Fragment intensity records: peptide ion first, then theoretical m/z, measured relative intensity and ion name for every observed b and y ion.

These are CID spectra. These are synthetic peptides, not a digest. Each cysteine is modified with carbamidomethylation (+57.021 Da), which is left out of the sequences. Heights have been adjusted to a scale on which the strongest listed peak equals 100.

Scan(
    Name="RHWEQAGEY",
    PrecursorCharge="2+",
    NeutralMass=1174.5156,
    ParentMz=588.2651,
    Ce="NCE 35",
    peaks={182.081: (2, "y1"), 294.167: (11, "b2"), 311.124: (2, "y2"), 368.145: (3, "y3"), 369.178: (5, "b5++"), 404.696: (6, "b6++"), 433.207: (9, "b7++"), 439.182: (4, "y4"), 480.247: (9, "b3"), 497.728: (100, "b8++"), 567.241: (5, "y5"), 609.289: (8, "b4"), 696.284: (2, "y6"), 737.348: (12, "b5"), 808.385: (14, "b6"), 865.406: (8, "b7"), 882.363: (7, "y7"), 994.449: (6, "b8"), 1019.422: (1, "y8")}
)

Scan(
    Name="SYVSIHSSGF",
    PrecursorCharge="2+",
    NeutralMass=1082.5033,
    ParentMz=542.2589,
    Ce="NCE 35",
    peaks={166.086: (7, "y1"), 223.108: (78, "y2"), 251.103: (59, "b2"), 310.140: (1, "y3"), 324.161: (1, "y6++"), 344.177: (1, "b6++"), 350.171: (26, "b3"), 367.677: (1, "y7++"), 397.172: (4, "y4"), 417.211: (52, "y8++"), 431.209: (1, "b8++"), 437.203: (7, "b4"), 459.719: (7, "b9++"), 498.743: (8, "y9++"), 534.231: (29, "y5"), 550.287: (1, "b5"), 647.315: (12, "y6"), 687.346: (6, "b6"), 734.347: (100, "y7"), 774.378: (2, "b7"), 833.415: (89, "y8"), 861.410: (11, "b8"), 918.432: (18, "b9"), 996.479: (1, "y9")}
)

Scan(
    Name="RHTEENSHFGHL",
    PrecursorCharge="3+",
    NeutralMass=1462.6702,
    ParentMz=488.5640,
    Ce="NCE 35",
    peaks={163.595: (1, "y3++"), 198.111: (1, "b3++"), 237.129: (1, "y4++"), 262.632: (5, "b4++"), 269.161: (5, "y2"), 294.167: (6, "b2"), 305.658: (11, "y5++"), 326.182: (10, "y3"), 327.154: (7, "b5++"), 349.174: (11, "y6++"), 384.175: (17, "b6++"), 395.215: (8, "b3"), 406.196: (17, "y7++"), 427.691: (9, "b7++"), 470.717: (100, "y8++"), 473.251: (53, "y4"), 496.221: (7, "b8++"), 524.258: (13, "b4"), 535.239: (2, "y9++"), 569.755: (13, "b9++"), 585.762: (15, "y10++"), 598.266: (17, "b10++"), 610.310: (16, "y5"), 653.300: (45, "b5"), 654.292: (15, "y11++"), 666.795: (62, "b11++"), 697.342: (7, "y6"), 767.343: (5, "b6"), 811.385: (6, "y7"), 854.375: (7, "b7"), 940.427: (1, "y8"), 1069.470: (1, "y9"), 1170.517: (1, "y10"), 1195.524: (1, "b10")}
)

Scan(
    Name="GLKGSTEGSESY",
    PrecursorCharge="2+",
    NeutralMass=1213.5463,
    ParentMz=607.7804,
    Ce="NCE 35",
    peaks={171.113: (1, "b2"), 182.081: (17, "y1"), 269.113: (67, "y2"), 299.208: (6, "b3"), 337.179: (1, "b7++"), 356.229: (6, "b4"), 398.156: (9, "y3"), 409.206: (2, "b9++"), 443.261: (24, "b5"), 473.727: (9, "b10++"), 485.188: (13, "y4"), 517.243: (69, "b11++"), 522.728: (6, "y10++"), 542.209: (32, "y5"), 544.309: (24, "b6"), 579.270: (2, "y11++"), 671.252: (20, "y6"), 673.352: (54, "b7"), 730.373: (17, "b8"), 772.300: (23, "y7"), 817.405: (30, "b9"), 859.332: (4, "y8"), 916.353: (43, "y9"), 946.448: (100, "b10"), 1033.480: (56, "b11"), 1044.448: (20, "y10")}
)

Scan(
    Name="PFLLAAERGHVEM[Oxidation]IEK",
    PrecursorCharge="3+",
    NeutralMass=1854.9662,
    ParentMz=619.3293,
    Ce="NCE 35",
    peaks={195.123: (1, "y3++"), 245.128: (17, "b2"), 276.155: (2, "y2"), 333.162: (1, "y5++"), 358.213: (15, "b3"), 389.239: (1, "y3"), 449.761: (2, "b8++"), 451.226: (1, "y7++"), 471.297: (7, "b4"), 478.272: (2, "b9++"), 536.275: (4, "y4"), 542.334: (6, "b5"), 546.801: (8, "b10++"), 557.787: (8, "y9++"), 596.335: (5, "b11++"), 613.371: (7, "b6"), 622.309: (1, "y10++"), 657.827: (22, "y11++"), 665.317: (5, "y5"), 693.346: (53, "y12++"), 734.374: (6, "b13++"), 742.413: (4, "b7"), 749.888: (69, "y13++"), 764.386: (6, "y6"), 790.916: (9, "b14++"), 806.430: (100, "y14++"), 855.438: (15, "b15++"), 879.964: (34, "y15++"), 898.515: (1, "b8"), 901.445: (1, "y7"), 955.536: (1, "b9"), 958.466: (1, "y8"), 1092.595: (1, "b10"), 1114.567: (1, "y9"), 1191.663: (1, "b11"), 1314.647: (1, "y11"), 1320.706: (1, "b12"), 1580.825: (1, "b14")}
)

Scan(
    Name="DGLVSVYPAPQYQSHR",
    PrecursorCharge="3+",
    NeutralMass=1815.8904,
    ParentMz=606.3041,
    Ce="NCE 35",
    peaks={173.056: (1, "b2"), 175.119: (1, "y1"), 286.140: (15, "b3"), 312.178: (1, "y2"), 345.670: (1, "y5++"), 385.208: (14, "b4"), 399.210: (1, "y3"), 458.225: (1, "y7++"), 472.240: (2, "b5"), 542.270: (6, "y9++"), 571.309: (4, "b6"), 623.802: (15, "y10++"), 673.336: (12, "y11++"), 690.332: (1, "y5"), 716.852: (100, "y12++"), 734.372: (1, "b7"), 766.386: (54, "y13++"), 818.390: (1, "y6"), 831.425: (1, "b8"), 851.439: (1, "y15++"), 902.462: (1, "b9"), 915.443: (1, "y7"), 986.480: (1, "y8"), 999.515: (1, "b10"), 1083.533: (1, "y9")}
)

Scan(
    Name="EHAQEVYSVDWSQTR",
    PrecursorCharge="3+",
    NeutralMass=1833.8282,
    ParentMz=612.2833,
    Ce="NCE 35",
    peaks={175.119: (1, "y1"), 202.616: (1, "y3++"), 233.606: (1, "b4++"), 246.132: (1, "y4++"), 267.109: (1, "b2"), 276.167: (21, "y2"), 298.127: (1, "b5++"), 338.146: (2, "b3"), 339.172: (11, "y5++"), 347.661: (3, "b6++"), 396.685: (10, "y6++"), 404.225: (34, "y3"), 429.193: (12, "b7++"), 446.220: (11, "y7++"), 466.204: (5, "b4"), 472.709: (22, "b8++"), 489.736: (15, "y8++"), 491.257: (71, "y4"), 522.243: (30, "b9++"), 571.267: (18, "y9++"), 579.757: (45, "b10++"), 595.247: (13, "b5"), 672.796: (67, "b11++"), 677.337: (53, "y5"), 694.315: (21, "b6"), 716.312: (40, "b12++"), 749.352: (2, "y12++"), 784.871: (1, "y13++"), 792.363: (100, "y6"), 830.866: (24, "b14++"), 853.400: (2, "y14++"), 857.379: (16, "b7"), 891.432: (9, "y7"), 944.411: (12, "b8"), 978.464: (9, "y8"), 1043.479: (7, "b9"), 1141.527: (5, "y9"), 1158.506: (10, "b10"), 1344.585: (1, "b11"), 1369.638: (1, "y11")}
)

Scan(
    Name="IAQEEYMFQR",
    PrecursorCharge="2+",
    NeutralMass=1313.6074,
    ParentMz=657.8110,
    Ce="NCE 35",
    peaks={185.128: (1, "b2"), 303.178: (17, "y2"), 313.187: (13, "b3"), 437.200: (3, "y6++"), 442.230: (18, "b4"), 450.246: (73, "y3"), 501.721: (2, "y7++"), 565.750: (100, "y8++"), 571.272: (24, "b5"), 581.286: (56, "y4"), 601.269: (27, "y9++"), 734.336: (23, "b6"), 744.350: (78, "y5"), 865.376: (23, "b7"), 873.392: (50, "y6"), 1002.435: (59, "y7"), 1012.444: (12, "b8"), 1130.494: (16, "y8"), 1140.503: (17, "b9"), 1201.531: (7, "y9")}
)

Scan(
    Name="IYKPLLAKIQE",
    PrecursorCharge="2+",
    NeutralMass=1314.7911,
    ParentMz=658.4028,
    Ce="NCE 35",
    peaks={276.119: (1, "y2"), 277.155: (4, "b2"), 294.671: (1, "y5++"), 351.213: (1, "y6++"), 389.203: (2, "y3"), 400.257: (1, "b7++"), 405.250: (4, "b3"), 456.282: (1, "y8++"), 464.305: (1, "b8++"), 502.302: (1, "b4"), 517.298: (5, "y4"), 520.329: (41, "y9++"), 520.847: (41, "b9++"), 584.876: (13, "b10++"), 588.335: (9, "y5"), 601.861: (4, "y10++"), 615.386: (2, "b5"), 701.419: (4, "y6"), 728.471: (6, "b6"), 799.508: (6, "b7"), 814.503: (2, "y7"), 911.556: (100, "y8"), 927.603: (4, "b8"), 1039.651: (4, "y9"), 1040.687: (8, "b9"), 1168.745: (1, "b10"), 1202.714: (1, "y10")}
)

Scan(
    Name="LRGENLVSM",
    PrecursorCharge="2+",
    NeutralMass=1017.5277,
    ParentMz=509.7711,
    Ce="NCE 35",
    peaks={150.058: (4, "y1"), 237.090: (56, "y2"), 270.192: (1, "b2"), 327.214: (1, "b3"), 336.159: (18, "y3"), 342.195: (2, "b6++"), 391.730: (10, "b7++"), 435.246: (19, "b8++"), 449.243: (9, "y4"), 453.229: (2, "y8++"), 456.257: (2, "b4"), 563.286: (2, "y5"), 570.299: (4, "b5"), 683.383: (18, "b6"), 692.328: (1, "y6"), 749.350: (1, "y7"), 782.452: (100, "b7"), 869.484: (15, "b8"), 905.451: (1, "y8")}
)

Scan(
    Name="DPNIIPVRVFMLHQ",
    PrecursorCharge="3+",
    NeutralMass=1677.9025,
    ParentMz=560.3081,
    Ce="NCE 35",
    peaks={199.113: (1, "y3++"), 213.087: (3, "b2"), 284.135: (2, "y2"), 327.130: (7, "b3"), 338.168: (1, "y5++"), 397.219: (1, "y3"), 440.214: (19, "b4"), 453.264: (1, "b8++"), 465.753: (2, "y7++"), 502.798: (1, "b9++"), 515.287: (3, "y8++"), 528.260: (3, "y4"), 553.298: (3, "b5"), 563.813: (9, "y9++"), 576.332: (1, "b10++"), 620.355: (100, "y10++"), 650.351: (3, "b6"), 675.328: (1, "y5"), 676.897: (21, "y11++"), 698.394: (3, "b12++"), 733.919: (22, "y12++"), 749.419: (1, "b7"), 766.924: (3, "b13++"), 774.397: (1, "y6"), 782.445: (1, "y13++"), 905.520: (1, "b8"), 930.498: (1, "y7"), 1004.589: (1, "b9"), 1029.566: (1, "y8"), 1126.619: (1, "y9"), 1151.657: (1, "b10"), 1239.703: (1, "y10"), 1282.698: (1, "b11"), 1395.782: (1, "b12")}
)

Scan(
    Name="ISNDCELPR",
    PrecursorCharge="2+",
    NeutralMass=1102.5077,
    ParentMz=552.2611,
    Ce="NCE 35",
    peaks={175.119: (6, "y1"), 201.123: (15, "b2"), 272.172: (100, "y2"), 315.166: (2, "b3"), 337.668: (1, "y5++"), 385.256: (31, "y3"), 395.182: (2, "y6++"), 430.193: (24, "b4"), 452.203: (46, "y7++"), 495.719: (32, "y8++"), 514.298: (21, "y4"), 590.224: (4, "b5"), 674.329: (46, "y5"), 719.266: (16, "b6"), 789.356: (29, "y6"), 832.351: (37, "b7"), 903.399: (72, "y7"), 929.403: (3, "b8"), 990.431: (38, "y8")}
)